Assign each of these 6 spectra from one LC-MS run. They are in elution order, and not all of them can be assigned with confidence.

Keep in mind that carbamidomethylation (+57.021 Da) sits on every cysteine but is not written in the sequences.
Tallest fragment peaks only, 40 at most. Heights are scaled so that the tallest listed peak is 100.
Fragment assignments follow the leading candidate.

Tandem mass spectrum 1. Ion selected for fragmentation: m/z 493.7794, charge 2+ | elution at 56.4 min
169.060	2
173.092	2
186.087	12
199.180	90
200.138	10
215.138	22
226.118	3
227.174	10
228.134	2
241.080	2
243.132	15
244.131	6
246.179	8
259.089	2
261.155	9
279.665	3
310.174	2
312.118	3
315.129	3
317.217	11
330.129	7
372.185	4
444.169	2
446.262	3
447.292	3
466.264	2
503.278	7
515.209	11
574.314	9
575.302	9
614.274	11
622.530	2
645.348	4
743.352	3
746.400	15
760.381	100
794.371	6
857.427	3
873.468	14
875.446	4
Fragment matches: none made
Candidate: no peptide assigned

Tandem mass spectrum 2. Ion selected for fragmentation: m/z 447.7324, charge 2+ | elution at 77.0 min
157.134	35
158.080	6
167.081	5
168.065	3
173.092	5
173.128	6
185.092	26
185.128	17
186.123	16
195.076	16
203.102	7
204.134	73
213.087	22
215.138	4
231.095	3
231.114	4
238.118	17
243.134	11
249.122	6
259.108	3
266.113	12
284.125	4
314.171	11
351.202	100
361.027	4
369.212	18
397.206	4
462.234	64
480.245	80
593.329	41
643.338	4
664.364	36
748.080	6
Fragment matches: [(157.134, "int(AI-28)"), (173.092, "int(TA)"), (185.128, "int(AI)"), (186.123, "y2-18"), (203.102, "a2"), (204.134, "y2"), (213.087, "b2-18"), (215.138, "int(IE-28)"), (231.095, "b2"), (243.134, "int(IE)"), (284.125, "b3-18"), (314.171, "int(AIE)"), (351.202, "y3"), (397.206, "b4-18"), (462.234, "y4-18"), (480.245, "y4"), (593.329, "y5"), (664.364, "y6")]
Candidate: ETAIEFGK, probability 0.99
Share of listed intensity explained: 80%
Bonds covered: 5 of 7

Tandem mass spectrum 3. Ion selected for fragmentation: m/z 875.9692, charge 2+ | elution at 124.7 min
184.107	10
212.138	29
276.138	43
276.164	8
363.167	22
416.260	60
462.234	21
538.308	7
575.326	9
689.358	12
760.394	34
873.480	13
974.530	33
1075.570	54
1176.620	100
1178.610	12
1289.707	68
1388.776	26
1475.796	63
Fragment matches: [(212.138, "b2-64"), (276.138, "b2"), (363.167, "b3"), (416.260, "y4"), (462.234, "b4"), (575.326, "b5"), (689.358, "y7"), (760.394, "y8"), (873.480, "y9"), (974.530, "y10"), (1075.570, "y11"), (1176.620, "y12"), (1289.707, "y13"), (1388.776, "y14"), (1475.796, "y15")]
Candidate: M[Oxidation]KSVLTTTIASADLGGR[Methyl], probability 0.65 / M[Oxidation]KSVLTTTIASAD[Methyl]LGGR, probability 0.20
Too few site-determining ions to place the modification firmly.

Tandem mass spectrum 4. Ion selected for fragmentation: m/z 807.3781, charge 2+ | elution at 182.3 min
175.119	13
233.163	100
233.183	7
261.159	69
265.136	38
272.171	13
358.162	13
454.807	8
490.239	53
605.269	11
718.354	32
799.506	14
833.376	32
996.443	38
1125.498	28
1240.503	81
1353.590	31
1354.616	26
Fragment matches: none made
Candidate: no peptide assigned

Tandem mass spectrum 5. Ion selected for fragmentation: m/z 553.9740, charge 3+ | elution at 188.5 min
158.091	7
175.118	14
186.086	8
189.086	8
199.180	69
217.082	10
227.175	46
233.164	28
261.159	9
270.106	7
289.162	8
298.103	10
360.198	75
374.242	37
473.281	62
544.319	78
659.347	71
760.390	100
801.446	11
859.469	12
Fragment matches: none made
Candidate: unassigned

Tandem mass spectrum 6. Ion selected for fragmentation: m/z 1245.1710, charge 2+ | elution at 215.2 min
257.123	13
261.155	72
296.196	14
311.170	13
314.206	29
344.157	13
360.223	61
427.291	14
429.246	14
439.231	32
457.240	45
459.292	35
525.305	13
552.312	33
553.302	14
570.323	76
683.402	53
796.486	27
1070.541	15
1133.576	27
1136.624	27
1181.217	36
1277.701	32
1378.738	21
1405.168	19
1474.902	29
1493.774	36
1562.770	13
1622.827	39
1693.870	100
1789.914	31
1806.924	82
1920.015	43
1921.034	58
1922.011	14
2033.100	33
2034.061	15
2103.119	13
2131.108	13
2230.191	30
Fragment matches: [(257.123, "b3"), (261.155, "y2"), (296.196, "int(SLL-18)"), (314.206, "int(SLL)"), (344.157, "b4"), (360.223, "y3"), (427.291, "int(SLLI)"), (429.246, "a5"), (439.231, "b5-18"), (457.240, "b5"), (459.292, "y4"), (552.312, "b6-18"), (553.302, "b6-17"), (570.323, "b6"), (683.402, "b7"), (796.486, "b8"), (1136.624, "y11"), (1378.738, "y13"), (1493.774, "y14"), (1622.827, "y15"), (1693.870, "y16"), (1789.914, "y17-17"), (1806.924, "y17"), (1920.015, "y18"), (1921.034, "y18 isotope"), (2033.100, "y19")]
Candidate: AGQSLLIIAEDIEGEALATLVVNK + a sodium ion in place of a proton (+21.982 Da) (site open), probability 0.90

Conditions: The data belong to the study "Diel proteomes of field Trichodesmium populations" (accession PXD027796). Recorded for this sample: organism: Trichodesmium; material: colonies of mixed morphology; setting: open ocean surface, subtropical Atlantic; extract: SDS protein extract, tryptic digest. Protease used: trypsin. Data were collected on Q Exactive HF.